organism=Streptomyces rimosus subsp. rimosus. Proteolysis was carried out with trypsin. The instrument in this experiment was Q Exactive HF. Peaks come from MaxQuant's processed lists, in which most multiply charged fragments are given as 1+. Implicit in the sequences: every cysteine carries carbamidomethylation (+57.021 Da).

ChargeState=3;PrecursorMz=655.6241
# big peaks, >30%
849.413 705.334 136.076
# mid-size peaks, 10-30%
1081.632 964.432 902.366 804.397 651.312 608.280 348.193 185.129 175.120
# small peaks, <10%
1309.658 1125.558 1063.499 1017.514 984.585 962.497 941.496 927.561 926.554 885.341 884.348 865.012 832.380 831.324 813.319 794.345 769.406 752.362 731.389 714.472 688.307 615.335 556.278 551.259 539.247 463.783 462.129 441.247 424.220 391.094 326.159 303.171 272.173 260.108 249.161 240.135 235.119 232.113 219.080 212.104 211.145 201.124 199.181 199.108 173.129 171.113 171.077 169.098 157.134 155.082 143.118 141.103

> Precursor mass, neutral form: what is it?
Using (m/z − 1.00728) × 3, the mass is 1963.850 Da.

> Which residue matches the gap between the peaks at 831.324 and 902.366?
Spacing 71.042 -> alanine (A), residue mass 71.037.

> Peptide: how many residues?
Its length is 18 residues.

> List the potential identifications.
QQLADCDAVCVPGGFGDR
Probability: 0.99
Not ruled out: none close

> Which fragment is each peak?
- y1, 175.120
- int PGG, 212.104
- int DCD, 391.094
- b4-NH3, 424.220
- b4, 441.247
- int ADCD, 462.129
- b5-NH3, 539.247
- y5, 551.259
- b5, 556.278
- y6, 608.280
- y7-NH3, 688.307
- y7, 705.334
- y8, 804.397
- b7-H2O, 813.319
- b7, 831.324
- b8-H2O, 884.348
- b8-NH3, 885.341
- b8, 902.366
- y9, 964.432
- y10, 1063.499

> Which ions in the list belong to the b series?
b4, b5, b7 and b8.

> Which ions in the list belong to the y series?
y1, y5, y6, y7, y8, y9 and y10.

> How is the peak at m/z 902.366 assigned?
m/z 902.366 is assigned as b8, that is, the first 8 residues (QQLADCDA), charge 1+.